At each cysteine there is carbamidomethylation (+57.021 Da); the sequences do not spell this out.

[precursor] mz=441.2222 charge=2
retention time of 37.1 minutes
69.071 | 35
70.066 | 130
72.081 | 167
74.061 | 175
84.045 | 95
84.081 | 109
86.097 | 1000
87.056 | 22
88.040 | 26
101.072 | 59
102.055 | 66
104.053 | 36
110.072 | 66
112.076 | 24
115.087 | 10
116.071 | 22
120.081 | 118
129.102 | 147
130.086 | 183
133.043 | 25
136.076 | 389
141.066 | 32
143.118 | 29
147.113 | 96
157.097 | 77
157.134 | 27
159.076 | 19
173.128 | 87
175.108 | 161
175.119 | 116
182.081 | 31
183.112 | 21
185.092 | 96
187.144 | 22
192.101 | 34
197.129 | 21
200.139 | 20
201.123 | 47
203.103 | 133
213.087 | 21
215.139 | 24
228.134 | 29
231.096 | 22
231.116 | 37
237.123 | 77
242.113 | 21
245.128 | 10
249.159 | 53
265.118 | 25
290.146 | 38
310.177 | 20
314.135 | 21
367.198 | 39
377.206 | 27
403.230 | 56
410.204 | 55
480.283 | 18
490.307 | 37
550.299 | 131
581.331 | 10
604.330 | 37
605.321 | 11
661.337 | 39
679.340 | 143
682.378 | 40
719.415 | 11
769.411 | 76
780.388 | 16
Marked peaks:
| m/z | ion |
|---|---|
| 175.119 | y1 |
| 290.146 | y2 |
| 403.230 | y3 |
| 550.299 | y4 |
| 679.340 | y5 |
| 780.388 | y6 |
| 203.103 | b2 |
| 661.337 | y5-H2O |
| 185.092 | b2-H2O |
| 314.135 | b3-H2O |
| 74.061 | a1 |
| 175.108 | a2 |
| 213.087 | internal-TE-H2O |
| 231.096 | internal-TE |
| 84.045 | immonium E-H2O |
| 86.097 | immonium L/I |
| 88.040 | immonium D |
| 102.055 | immonium E |
| 120.081 | immonium F |
Top candidate: TTEFLDR [high]
PTMs: none
Calculated monoisotopic mass: 880.4290 Da
Explained intensity: 48%
Bonds covered: 6 of 6
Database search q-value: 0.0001

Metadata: The material is from Giardia lamblia ATCC 50803. Sample conditions: material: trophozoite cells; medium: TYI-S-33; strain: WB-C6; genotype: parental, metronidazole sensitive. The digestion used trypsin. MS2 spectra: HCD, acquired on Q Exactive Plus.